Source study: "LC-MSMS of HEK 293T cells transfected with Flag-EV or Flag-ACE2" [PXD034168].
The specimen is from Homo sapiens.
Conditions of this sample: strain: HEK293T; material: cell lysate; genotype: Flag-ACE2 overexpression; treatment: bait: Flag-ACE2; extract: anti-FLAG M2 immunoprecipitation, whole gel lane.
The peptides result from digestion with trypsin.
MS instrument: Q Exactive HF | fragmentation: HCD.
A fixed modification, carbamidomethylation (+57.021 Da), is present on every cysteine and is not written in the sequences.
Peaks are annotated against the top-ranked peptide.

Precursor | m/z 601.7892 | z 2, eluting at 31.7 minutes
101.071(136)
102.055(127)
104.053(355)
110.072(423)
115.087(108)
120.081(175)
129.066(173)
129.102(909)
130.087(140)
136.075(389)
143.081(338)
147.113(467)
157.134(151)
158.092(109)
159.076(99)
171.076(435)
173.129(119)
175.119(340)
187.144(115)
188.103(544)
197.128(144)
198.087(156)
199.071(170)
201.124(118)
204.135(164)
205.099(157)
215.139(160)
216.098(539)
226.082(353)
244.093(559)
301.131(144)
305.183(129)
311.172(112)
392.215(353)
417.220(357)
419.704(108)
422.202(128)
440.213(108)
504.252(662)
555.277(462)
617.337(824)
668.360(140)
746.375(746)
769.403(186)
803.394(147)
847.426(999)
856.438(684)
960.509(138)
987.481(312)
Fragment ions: 147.113 y1+ +K, 204.135 y2+ +G, 305.183 y3+ +T, 392.215 y4+ +S, 555.277 y5+ +Y, 668.360 y6+ +I, 769.403 y7+ +T, 856.438 y8+ +S, 987.481 y9+ +M, 216.098 b2+ +NT, 129.102 y1-H2O+, 130.087 y1-NH3+, 198.087 b2-H2O+, 199.071 b2-NH3+, 188.103 a2+, 104.053 M immonium, 136.075 Y immonium
Leading candidate: NTMSTIYSTGK, 0.99
Modifications: none; Matched intensity: 41%; Backbone bonds with an ion: 9 of 10; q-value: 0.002; Protein: Angiotensin-converting enzyme 2 (ACE2, Q9BYF1); Residues: 121-131; Taxon: Homo sapiens; Precursor neutral mass: 1201.564 Da; Specificity: one end was not made by the enzyme